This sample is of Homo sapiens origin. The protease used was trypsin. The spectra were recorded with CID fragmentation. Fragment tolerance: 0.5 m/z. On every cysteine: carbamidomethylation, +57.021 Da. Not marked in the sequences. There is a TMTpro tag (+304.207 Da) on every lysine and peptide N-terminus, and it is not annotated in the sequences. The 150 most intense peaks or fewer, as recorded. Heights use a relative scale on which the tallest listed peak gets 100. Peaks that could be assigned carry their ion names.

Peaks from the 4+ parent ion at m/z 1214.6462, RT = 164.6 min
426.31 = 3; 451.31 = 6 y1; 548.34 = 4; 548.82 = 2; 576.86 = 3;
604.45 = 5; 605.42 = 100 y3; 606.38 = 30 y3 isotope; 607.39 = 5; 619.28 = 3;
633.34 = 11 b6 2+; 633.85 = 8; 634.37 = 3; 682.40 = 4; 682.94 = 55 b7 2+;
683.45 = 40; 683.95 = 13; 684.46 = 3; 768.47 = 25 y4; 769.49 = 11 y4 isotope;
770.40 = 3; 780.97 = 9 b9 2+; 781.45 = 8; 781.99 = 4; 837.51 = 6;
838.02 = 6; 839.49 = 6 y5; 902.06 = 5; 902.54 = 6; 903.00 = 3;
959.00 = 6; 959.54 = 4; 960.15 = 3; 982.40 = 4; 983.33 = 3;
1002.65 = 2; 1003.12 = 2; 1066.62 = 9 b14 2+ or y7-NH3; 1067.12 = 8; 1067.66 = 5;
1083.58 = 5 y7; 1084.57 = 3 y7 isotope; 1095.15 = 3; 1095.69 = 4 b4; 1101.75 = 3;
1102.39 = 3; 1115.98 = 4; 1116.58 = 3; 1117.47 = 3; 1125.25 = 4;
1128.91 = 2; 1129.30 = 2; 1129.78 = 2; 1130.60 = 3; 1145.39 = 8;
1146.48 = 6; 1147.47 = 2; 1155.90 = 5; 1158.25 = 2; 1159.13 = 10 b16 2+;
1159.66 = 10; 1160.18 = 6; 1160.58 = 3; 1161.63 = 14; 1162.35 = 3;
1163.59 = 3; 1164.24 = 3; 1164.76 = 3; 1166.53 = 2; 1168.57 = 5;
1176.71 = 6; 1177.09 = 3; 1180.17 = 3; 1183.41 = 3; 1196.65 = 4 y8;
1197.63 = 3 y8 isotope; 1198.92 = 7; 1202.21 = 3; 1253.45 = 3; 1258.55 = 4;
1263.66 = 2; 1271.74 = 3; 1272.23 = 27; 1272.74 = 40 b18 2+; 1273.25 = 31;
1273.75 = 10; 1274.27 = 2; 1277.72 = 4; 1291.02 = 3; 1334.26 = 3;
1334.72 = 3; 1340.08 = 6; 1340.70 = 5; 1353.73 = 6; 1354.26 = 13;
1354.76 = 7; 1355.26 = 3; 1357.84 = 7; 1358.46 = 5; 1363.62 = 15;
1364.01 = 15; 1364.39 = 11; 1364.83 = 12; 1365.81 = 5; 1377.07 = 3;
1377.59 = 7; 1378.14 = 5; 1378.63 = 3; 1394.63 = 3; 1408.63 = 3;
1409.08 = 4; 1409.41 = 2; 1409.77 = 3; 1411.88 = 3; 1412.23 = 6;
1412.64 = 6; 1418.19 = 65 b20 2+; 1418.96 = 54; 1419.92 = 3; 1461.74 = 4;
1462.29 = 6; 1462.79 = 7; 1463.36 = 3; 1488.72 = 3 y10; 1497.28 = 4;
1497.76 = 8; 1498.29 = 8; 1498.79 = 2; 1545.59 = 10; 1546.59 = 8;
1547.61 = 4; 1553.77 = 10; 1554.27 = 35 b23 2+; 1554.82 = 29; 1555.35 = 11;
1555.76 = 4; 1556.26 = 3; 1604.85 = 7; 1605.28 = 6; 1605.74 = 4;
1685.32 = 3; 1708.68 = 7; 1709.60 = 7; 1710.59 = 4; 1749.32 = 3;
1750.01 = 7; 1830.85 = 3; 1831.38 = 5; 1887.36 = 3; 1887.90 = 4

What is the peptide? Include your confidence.
KNPFGLVPVLENSQGQLIYESAITCEYLDEAYPGK (very high, 99%)

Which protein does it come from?
Glutathione S-transferase omega-1 (GSTO1, P78417), residues 66 to 100.

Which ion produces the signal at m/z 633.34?
Ion: b6 2+. m/z: 633.34. Corresponds to the first 6 residues (KNPFGL), charge 2+.

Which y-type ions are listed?
y1, y3, y4, y5, y7, y8 and y10.

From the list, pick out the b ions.
b4, b6, b7, b9, b16, b18, b20 and b23.